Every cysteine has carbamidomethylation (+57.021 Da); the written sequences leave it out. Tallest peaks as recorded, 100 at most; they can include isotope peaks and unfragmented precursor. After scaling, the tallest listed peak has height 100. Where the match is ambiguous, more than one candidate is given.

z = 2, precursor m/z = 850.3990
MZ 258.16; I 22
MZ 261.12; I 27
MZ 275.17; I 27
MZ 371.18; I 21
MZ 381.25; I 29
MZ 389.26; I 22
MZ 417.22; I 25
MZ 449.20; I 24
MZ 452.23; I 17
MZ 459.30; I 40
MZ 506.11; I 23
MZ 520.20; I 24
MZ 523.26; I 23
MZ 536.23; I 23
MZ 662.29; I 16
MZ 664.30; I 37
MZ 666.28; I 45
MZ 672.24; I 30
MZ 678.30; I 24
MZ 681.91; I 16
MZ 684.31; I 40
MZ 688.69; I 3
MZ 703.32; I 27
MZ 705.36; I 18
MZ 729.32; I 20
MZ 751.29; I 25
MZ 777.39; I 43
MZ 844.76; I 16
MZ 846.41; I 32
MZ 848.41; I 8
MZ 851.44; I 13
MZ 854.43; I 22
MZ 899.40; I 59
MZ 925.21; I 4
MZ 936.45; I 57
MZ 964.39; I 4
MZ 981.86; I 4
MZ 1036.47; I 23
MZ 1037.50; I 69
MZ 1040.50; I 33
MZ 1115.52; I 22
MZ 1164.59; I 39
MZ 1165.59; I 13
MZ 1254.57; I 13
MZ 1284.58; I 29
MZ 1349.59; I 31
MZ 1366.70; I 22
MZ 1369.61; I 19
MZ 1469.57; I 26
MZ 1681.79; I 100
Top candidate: AYVDSQTSEEMAIQK
ID confidence: high, 90%
Lower-ranked matches: none close
Mods: none; Formula: C71H114N18O28S; Theoretical neutral mass: 1698.7771 Da; Precursor error: +3.8 ppm; Intensity explained: 14%; Backbone bonds with an ion: 6 of 14; Protein's organism: Flavobacterium johnsoniae; Observed mass: 1698.783 Da
Interpreted peaks: y2 275.17 | b4 449.20 | y4 459.30 | b5 536.23 | b6 664.30 | y7 848.41 | b9-NH3 964.39 | y12-NH3 1349.59

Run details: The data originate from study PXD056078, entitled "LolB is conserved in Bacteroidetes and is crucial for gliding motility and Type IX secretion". This sample is of Flavobacterium johnsoniae origin. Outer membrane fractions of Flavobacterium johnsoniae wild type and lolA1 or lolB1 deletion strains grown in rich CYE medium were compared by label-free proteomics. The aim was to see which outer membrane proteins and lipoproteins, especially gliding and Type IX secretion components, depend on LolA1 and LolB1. Protease used: trypsin. The instrument was timsTOF Pro.